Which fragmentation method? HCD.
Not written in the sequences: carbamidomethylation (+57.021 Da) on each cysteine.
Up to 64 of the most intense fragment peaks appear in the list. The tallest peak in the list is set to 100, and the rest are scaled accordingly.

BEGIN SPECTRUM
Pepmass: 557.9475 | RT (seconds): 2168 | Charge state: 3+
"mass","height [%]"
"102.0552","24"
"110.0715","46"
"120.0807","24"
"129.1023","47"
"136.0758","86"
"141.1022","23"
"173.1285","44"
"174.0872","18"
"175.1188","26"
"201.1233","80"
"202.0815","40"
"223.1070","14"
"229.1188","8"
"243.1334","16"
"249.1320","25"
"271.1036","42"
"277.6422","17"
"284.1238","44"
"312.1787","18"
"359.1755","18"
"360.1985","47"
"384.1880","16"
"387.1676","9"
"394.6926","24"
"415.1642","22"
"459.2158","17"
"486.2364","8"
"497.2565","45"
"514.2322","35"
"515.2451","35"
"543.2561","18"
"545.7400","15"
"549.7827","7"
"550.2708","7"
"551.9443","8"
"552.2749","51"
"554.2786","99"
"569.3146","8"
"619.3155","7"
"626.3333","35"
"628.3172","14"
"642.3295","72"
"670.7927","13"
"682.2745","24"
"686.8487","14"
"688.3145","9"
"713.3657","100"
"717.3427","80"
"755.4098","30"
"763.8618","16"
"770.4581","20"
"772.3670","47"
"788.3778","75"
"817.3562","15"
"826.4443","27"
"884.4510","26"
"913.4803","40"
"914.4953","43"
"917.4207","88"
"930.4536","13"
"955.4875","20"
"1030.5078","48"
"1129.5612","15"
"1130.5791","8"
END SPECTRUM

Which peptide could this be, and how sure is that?
KPADMVIEAYGHGQR
Estimated confidence: near certain
Other contenders: n/a

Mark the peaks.
imm E (102.0552), imm H (110.0715), imm Y (136.0758), y1+ (175.1188), internal IE (243.1334), y4++ (249.1320), y5++ (277.6422), internal PAD (284.1238), y6++ (359.1755), y3+ (360.1985), y7++ (394.6926), internal PADM (415.1642), y8++ (459.2158), y4+ (497.2565), internal PADMV (514.2322), y14+++ (515.2451), b5+ (543.2561), prec-H2O+++ (551.9443), prec-NH3+++ (552.2749), y5+ (554.2786), b6+ (642.3295), y6+ (717.3427), b7+ (755.4098), y14-NH3++ (763.8618), y14++ (772.3670), y7+ (788.3778), b8+ (884.4510), y8+ (917.4207), b9+ (955.4875), y9+ (1030.5078), y10+ (1129.5612)